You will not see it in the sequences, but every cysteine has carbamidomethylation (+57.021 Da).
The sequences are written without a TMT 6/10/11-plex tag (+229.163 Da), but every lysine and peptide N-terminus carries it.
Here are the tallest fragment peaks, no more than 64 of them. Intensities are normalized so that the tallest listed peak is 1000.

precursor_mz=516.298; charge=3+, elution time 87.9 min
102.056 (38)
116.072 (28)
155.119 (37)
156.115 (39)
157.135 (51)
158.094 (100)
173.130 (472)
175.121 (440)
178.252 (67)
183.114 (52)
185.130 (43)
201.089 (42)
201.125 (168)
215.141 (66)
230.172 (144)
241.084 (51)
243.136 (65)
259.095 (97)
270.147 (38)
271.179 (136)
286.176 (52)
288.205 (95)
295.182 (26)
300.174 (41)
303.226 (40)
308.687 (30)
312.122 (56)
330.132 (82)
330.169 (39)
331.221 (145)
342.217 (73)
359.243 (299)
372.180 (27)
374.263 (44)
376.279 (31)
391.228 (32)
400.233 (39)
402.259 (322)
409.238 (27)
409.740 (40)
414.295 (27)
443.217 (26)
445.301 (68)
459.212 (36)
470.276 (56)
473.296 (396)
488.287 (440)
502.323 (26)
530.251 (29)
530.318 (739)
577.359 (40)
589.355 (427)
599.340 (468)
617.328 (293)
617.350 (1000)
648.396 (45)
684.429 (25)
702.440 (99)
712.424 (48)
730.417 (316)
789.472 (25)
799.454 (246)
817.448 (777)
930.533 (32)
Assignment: TAAGSISLEEALR
Reliability: 80%
Could also be: TAAGSLSLEEALR 20%
Measured neutral mass: 1545.872 Da
Identified fragments (best match):
102.056 (38) [imm E]
116.072 (28) [none]
155.119 (37) [none]
156.115 (39) [none]
157.135 (51) [internal AL-CO]
158.094 (100) [y1-NH3+]
173.130 (472) [internal SI-CO]
175.121 (440) [y1+]
178.252 (67) [none]
183.114 (52) [internal SI-H2O]
185.130 (43) [internal AL]
201.089 (42) [internal EA]
201.125 (168) [internal SI]
215.141 (66) [internal LE-CO]
230.172 (144) [whole tag]
241.084 (51) [internal EE-H2O]
243.136 (65) [internal LE]
259.095 (97) [internal EE]
270.147 (38) [none]
271.179 (136) [y2-NH3+]
286.176 (52) [none]
288.205 (95) [y2+]
295.182 (26) [none]
300.174 (41) [none]
303.226 (40) [a1+]
308.687 (30) [none]
312.122 (56) [internal EEA-H2O]
330.132 (82) [internal EEA]
330.169 (39) [internal SLE]
331.221 (145) [b1+]
342.217 (73) [y3-NH3+]
359.243 (299) [y3+]
372.180 (27) [internal LEE]
374.263 (44) [a2+]
376.279 (31) [none]
391.228 (32) [none]
400.233 (39) [none]
402.259 (322) [b2+]
409.238 (27) [none]
409.740 (40) [none]
414.295 (27) [none]
443.217 (26) [internal LEEA]
445.301 (68) [a3+]
459.212 (36) [internal SLEE]
470.276 (56) [y4-H2O+]
473.296 (396) [b3+]
488.287 (440) [y4+]
502.323 (26) [a4+]
530.251 (29) [none]
530.318 (739) [b4+]
577.359 (40) [none]
589.355 (427) [a5+]
599.340 (468) [b5-H2O+]
617.328 (293) [y5+]
617.350 (1000) [b5+]
648.396 (45) [none]
684.429 (25) [none]
702.440 (99) [none]
712.424 (48) [b6-H2O+]
730.417 (316) [y6+]
789.472 (25) [none]
799.454 (246) [b7-H2O+]
817.448 (777) [y7+]
930.533 (32) [y8+]

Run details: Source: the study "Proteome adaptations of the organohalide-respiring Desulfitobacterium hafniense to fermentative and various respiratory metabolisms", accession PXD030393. Source organism: Desulfitobacterium hafniense DCB-2. The sample: strain: DCB-2; material: cells; extract: OFF-Gel peptide fraction; fraction: 02. enzyme=trypsin. Mass spectrometer Orbitrap Fusion Lumos, fragmentation HCD.